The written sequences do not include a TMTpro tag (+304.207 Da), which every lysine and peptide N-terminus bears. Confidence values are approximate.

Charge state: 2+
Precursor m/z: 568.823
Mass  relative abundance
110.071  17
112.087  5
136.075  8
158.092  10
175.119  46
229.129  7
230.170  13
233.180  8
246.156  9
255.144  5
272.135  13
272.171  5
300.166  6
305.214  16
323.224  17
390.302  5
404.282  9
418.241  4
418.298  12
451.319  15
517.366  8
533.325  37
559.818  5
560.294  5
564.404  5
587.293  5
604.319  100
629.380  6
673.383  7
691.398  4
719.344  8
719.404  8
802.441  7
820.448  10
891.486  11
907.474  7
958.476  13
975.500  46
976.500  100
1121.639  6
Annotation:
112.087 → immonium R-NH3
158.092 → y1-NH3
175.119 → y1
229.129 → y2-NH3
246.156 → y2
300.166 → y3-NH3
305.214 → tag ion
390.302 → a1
418.241 → y4
418.298 → b1
533.325 → b2
559.818 → p-H2O++
587.293 → y5-NH3
604.319 → y5
719.344 → y6
719.404 → b3
802.441 → b4-H2O
820.448 → b4
891.486 → b5
Assignment: IDWTAAR, 0.99
Mods: only the fixed ones; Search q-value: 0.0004; Source protein: Resistin (Retn, Q99P87); Position in protein: 100-106; Order not fixed by the main ion series: none

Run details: The sample under study is from Mus musculus. Sample conditions: strain: C57BL/6J; genotype: wild type; mixed in run: ages 6, 15, 24 and 30 months. The digestion used trypsin. Measurements were performed with Orbitrap Fusion Lumos as the instrument.